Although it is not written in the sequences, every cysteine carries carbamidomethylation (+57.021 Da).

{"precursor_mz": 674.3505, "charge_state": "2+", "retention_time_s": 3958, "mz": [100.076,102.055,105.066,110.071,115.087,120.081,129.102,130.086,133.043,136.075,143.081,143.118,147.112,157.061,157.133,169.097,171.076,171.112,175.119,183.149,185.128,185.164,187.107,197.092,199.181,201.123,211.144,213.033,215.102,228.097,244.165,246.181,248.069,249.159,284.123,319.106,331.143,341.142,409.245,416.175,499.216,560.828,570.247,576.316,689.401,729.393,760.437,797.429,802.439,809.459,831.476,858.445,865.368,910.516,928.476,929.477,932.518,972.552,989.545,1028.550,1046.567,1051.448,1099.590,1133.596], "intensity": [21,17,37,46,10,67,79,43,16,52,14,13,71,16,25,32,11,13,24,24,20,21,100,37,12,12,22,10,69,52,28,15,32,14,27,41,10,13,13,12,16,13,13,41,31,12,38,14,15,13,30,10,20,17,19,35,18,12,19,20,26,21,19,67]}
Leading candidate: [+26.0157]-STSGGTAALGCLVK 85%
Modified residues: an acetaldehyde adduct on the N-terminus
Calculated monoisotopic mass: 1346.6864 Da
Intensity explained: 52%
Bonds covered: 10 of 13
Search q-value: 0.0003
Order not fixed by the main ion series: S1-T2, G10-L12
Fragment assignments: y1+ at 147.11, y2+ at 246.18, y5+ at 576.32, y6+ at 689.40, y7+ at 760.44, y8+ at 831.48, y9+ at 932.52, y10+ at 989.55, y11+ at 1046.57, y12+ at 1133.60, b2+ at 215.10, b5+ at 416.18, y1-H2O+ at 129.10, y1-NH3+ at 130.09, y11-H2O+ at 1028.55, b2-H2O+ at 197.09, b3-H2O+ at 284.12, b4-H2O+ at 341.14, b6-H2O+ at 499.22, b7-H2O+ at 570.25, a2+ at 187.11, internal AA-CO at 115.09, internal AA at 143.08, internal LG-CO at 143.12, internal AL-CO at 157.13, internal LG at 171.11, internal AL at 185.13, internal LGC at 331.14, imm(C(cam)) at 133.04

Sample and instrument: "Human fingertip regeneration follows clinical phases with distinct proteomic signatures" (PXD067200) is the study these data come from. The sample was prepared from Homo sapiens. Experimental condition: material: wound fluid; clinical group: fingertip amputation wound; treatment: silicone finger cap. Digested with trypsin. Spectra were acquired on Q Exactive HF.